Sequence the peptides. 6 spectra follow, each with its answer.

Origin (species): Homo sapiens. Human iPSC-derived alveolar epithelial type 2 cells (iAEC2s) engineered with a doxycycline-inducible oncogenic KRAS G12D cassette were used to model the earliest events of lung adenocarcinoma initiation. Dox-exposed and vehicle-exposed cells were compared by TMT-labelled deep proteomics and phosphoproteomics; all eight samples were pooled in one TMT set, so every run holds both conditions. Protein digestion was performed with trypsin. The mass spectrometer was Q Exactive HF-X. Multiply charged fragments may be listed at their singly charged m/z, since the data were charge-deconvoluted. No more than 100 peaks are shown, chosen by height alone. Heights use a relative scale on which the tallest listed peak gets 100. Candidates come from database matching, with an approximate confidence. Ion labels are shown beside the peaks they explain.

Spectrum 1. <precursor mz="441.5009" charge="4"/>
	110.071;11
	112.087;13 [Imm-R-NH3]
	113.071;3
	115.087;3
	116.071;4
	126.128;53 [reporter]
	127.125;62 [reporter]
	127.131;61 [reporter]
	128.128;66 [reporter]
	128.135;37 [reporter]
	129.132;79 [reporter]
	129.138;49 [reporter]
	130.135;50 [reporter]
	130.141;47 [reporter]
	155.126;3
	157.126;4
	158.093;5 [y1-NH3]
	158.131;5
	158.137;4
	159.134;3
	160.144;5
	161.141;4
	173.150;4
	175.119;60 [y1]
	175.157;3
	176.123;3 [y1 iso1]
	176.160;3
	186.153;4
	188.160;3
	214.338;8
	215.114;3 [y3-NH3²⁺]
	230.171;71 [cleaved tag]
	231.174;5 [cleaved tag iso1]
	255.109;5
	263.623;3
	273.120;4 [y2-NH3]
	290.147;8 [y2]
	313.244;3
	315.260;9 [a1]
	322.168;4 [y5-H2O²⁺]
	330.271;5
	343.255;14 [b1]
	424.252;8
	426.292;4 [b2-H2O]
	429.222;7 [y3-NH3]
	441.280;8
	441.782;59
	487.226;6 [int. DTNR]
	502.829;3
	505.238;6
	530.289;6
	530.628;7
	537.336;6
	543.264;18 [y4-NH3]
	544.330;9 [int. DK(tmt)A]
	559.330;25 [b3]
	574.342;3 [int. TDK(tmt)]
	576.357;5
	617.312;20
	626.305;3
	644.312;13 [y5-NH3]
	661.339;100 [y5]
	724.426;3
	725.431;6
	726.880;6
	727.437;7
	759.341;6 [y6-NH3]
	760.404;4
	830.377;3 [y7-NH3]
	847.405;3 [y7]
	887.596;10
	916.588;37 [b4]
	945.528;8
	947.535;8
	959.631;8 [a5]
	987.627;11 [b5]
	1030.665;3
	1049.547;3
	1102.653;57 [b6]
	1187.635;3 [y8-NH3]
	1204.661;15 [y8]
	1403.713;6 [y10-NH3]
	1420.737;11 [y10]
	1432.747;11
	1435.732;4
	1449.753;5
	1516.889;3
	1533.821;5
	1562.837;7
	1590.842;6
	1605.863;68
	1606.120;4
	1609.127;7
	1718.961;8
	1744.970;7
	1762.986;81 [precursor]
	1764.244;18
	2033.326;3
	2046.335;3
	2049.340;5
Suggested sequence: (tmt)-ITDK(tmt)ADTNRDR (prob. 0.99)
Elemental formula: C67[13C]8H129N21[15N]2O25 | Calculated mass: 1761.9739 Da | Source protein: Synaptosomal-associated protein 23 (SNAP23, O00161)

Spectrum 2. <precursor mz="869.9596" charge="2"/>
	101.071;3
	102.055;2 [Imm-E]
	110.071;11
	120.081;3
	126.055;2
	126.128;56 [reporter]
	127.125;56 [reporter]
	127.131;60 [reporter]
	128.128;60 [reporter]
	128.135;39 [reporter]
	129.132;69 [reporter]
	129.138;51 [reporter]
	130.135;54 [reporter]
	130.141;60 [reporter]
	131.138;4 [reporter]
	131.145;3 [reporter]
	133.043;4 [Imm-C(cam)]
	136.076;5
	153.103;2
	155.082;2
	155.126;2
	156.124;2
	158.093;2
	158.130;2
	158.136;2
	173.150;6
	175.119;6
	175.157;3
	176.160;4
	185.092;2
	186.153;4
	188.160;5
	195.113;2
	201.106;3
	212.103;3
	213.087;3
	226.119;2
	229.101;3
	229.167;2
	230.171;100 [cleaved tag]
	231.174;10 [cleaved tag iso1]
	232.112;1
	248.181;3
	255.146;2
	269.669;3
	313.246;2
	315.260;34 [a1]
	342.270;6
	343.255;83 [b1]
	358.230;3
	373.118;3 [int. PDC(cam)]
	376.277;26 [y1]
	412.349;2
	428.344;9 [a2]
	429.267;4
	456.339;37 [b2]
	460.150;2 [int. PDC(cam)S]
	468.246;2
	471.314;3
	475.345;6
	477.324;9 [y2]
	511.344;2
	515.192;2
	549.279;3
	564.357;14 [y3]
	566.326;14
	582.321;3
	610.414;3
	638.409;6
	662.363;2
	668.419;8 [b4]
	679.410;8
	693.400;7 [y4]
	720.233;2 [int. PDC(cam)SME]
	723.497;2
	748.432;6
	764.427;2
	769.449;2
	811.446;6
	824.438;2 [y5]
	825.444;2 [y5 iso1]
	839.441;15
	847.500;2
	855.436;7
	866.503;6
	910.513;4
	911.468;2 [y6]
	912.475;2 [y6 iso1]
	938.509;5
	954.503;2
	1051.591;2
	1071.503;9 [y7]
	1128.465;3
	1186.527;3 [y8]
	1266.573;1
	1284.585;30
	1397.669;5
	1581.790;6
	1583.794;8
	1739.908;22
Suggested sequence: (tmt)-IIPDC(cam)SMESTK(tmt) (prob. 0.99)
Elemental formula: C68[13C]8H129N15[15N]2O24S2 | Calculated mass: 1737.9047 Da | Source protein: Upstream stimulatory factor 1 (USF1, P22415)

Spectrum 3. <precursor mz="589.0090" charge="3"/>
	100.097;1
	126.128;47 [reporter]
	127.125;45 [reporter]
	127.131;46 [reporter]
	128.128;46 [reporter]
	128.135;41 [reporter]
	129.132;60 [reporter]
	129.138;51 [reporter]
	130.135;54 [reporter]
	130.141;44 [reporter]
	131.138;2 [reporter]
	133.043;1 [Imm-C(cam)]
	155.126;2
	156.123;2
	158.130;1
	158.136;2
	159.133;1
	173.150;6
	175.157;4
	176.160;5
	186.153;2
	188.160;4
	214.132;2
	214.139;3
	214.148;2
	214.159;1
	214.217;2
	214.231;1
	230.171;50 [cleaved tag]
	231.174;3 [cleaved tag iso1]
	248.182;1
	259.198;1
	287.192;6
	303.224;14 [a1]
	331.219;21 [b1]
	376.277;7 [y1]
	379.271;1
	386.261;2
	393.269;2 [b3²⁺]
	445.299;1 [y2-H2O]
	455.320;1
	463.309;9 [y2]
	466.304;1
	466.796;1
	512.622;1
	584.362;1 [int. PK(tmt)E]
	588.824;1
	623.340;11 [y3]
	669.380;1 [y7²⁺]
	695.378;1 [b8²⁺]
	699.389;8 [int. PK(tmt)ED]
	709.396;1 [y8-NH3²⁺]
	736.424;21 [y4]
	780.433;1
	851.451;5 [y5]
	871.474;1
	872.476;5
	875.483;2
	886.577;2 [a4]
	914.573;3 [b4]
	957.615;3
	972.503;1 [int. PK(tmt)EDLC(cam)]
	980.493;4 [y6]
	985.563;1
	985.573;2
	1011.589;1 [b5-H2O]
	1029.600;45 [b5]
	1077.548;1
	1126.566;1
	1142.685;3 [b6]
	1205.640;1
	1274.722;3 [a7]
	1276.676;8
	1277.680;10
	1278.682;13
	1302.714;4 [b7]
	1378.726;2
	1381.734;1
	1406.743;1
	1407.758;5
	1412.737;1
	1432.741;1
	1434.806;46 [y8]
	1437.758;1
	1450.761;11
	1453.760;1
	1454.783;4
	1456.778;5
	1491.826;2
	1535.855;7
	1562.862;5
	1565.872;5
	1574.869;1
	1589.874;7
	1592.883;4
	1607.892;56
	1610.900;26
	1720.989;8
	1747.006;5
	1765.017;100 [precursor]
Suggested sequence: (tmt)-TPK(tmt)EDLC(cam)SK(tmt) (prob. 0.99)
Elemental formula: C68[13C]12H136N15[15N]3O23S | Calculated mass: 1764.0060 Da | Source protein: Large ribosomal subunit protein bL28m (MRPL28, Q13084)

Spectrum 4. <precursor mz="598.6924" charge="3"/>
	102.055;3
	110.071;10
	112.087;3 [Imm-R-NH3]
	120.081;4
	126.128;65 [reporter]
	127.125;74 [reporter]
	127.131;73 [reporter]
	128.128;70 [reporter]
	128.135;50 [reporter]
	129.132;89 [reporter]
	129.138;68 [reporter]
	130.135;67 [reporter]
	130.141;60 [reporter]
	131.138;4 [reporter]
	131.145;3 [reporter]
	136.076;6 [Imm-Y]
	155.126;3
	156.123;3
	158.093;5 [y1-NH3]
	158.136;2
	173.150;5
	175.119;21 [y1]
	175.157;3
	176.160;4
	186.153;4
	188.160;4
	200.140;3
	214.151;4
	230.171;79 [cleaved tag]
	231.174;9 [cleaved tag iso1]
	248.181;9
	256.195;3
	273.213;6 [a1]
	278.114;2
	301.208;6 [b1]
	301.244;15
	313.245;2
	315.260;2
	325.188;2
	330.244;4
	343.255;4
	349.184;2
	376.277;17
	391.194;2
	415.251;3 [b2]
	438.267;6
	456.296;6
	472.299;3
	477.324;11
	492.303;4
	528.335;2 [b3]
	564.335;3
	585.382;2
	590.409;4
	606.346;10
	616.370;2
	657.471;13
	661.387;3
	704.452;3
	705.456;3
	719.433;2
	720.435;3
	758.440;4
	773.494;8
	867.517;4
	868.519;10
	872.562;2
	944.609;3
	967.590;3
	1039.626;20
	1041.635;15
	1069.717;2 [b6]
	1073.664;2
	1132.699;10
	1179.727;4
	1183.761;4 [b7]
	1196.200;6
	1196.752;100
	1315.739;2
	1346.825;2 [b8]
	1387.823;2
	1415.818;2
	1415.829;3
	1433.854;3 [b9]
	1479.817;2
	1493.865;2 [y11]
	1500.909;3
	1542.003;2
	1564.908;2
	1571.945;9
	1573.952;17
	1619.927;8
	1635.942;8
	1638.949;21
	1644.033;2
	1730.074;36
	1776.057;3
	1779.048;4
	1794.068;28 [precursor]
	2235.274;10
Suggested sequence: (tmt)-ANLALK(tmt)NYSVSR (prob. 0.90)
Elemental formula: C74[13C]8H138N20[15N]2O22 | Calculated mass: 1793.0565 Da | Source protein: Tetratricopeptide repeat protein 12 (TTC12, Q9H892)

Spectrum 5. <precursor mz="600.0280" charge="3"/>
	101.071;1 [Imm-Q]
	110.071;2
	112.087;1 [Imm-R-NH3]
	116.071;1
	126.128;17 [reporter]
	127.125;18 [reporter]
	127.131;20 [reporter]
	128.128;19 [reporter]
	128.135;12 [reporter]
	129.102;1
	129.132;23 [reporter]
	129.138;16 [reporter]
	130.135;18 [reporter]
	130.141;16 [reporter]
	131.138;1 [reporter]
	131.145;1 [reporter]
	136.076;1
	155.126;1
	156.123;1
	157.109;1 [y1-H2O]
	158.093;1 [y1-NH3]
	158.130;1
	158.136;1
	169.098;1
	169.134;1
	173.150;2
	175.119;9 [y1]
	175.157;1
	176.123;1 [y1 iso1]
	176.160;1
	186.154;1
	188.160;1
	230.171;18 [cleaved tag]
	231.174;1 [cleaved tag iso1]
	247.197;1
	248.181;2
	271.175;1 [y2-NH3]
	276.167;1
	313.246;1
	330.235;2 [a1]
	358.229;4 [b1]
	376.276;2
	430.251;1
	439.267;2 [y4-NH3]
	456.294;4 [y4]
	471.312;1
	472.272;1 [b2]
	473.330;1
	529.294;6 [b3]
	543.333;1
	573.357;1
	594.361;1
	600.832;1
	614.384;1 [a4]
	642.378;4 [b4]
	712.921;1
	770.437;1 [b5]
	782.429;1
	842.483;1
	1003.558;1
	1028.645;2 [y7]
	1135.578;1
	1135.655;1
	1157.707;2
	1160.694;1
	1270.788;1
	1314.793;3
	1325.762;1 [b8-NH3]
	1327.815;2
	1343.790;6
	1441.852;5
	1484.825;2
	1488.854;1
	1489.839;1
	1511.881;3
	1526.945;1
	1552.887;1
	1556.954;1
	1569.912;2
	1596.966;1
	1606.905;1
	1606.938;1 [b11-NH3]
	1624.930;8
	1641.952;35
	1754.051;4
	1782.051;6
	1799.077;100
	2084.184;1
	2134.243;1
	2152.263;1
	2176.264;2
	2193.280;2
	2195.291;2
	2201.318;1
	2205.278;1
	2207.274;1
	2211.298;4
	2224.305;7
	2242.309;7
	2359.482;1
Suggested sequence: (tmt)-QNGIQTNK(tmt)PALR (prob. 0.90)
Elemental formula: C72[13C]8H138N22[15N]2O22 | Calculated mass: 1797.0627 Da | Source protein: Syntaxin-5 (STX5, Q13190)

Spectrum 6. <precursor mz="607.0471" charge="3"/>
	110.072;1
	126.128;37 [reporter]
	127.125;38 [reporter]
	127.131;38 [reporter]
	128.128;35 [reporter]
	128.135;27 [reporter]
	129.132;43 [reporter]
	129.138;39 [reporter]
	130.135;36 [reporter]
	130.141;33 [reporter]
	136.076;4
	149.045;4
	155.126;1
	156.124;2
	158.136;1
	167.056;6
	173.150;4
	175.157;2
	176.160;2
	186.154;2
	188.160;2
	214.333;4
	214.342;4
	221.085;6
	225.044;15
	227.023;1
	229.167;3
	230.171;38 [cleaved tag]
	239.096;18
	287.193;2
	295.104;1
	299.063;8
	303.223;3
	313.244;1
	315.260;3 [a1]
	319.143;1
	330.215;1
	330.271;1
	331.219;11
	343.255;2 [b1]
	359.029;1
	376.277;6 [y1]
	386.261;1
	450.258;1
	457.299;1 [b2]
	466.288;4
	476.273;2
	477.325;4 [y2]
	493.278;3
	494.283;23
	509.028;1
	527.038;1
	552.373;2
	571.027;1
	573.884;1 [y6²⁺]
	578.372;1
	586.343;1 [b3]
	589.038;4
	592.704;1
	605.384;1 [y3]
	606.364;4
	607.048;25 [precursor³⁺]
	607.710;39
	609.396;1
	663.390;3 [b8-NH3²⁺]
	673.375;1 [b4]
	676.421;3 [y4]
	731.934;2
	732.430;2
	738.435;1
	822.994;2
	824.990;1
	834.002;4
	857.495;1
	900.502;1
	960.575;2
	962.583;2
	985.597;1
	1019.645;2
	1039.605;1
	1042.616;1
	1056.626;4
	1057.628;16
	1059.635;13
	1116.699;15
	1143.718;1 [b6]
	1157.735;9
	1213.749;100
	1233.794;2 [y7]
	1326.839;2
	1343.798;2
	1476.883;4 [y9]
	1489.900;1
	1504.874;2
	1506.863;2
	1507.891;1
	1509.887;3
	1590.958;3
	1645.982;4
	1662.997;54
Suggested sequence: (tmt)-INESIK(tmt)AQTK(tmt) (prob. 0.90)
Elemental formula: C72[13C]12H146N17[15N]3O23 | Calculated mass: 1818.1183 Da | Source protein: Unconventional myosin-Ib (MYO1B, O43795)